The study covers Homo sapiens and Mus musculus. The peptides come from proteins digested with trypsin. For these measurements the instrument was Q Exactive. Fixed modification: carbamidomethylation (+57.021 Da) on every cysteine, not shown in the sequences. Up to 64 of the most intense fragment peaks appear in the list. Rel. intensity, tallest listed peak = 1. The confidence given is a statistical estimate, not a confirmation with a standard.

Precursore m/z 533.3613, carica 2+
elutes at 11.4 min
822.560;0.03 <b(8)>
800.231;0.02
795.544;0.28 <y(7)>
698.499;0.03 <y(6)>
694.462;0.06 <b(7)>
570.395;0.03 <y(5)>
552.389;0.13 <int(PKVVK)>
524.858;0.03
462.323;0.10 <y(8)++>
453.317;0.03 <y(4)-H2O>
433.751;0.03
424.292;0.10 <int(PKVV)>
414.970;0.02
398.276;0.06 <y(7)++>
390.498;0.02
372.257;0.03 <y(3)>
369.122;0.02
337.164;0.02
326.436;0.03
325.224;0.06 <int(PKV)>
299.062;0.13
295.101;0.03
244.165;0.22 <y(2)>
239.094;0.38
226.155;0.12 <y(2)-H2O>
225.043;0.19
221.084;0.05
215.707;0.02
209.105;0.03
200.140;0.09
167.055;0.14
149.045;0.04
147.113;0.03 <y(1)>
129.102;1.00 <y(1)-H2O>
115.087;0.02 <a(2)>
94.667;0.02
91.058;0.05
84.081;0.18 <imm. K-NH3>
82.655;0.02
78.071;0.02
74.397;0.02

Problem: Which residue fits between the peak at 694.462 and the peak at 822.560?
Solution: The gap equals 128.098 and corresponds to lysine (K), which has a residue mass of 128.095.

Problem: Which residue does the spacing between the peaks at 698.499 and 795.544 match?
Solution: Observed 97.045, residue mass 97.053, matched to proline (P).

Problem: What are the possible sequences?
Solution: AAKPKVVKPK (99%)

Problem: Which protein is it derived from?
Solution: Histone H1.2 (H1-2, P16403, Homo sapiens), residues 197 to 206.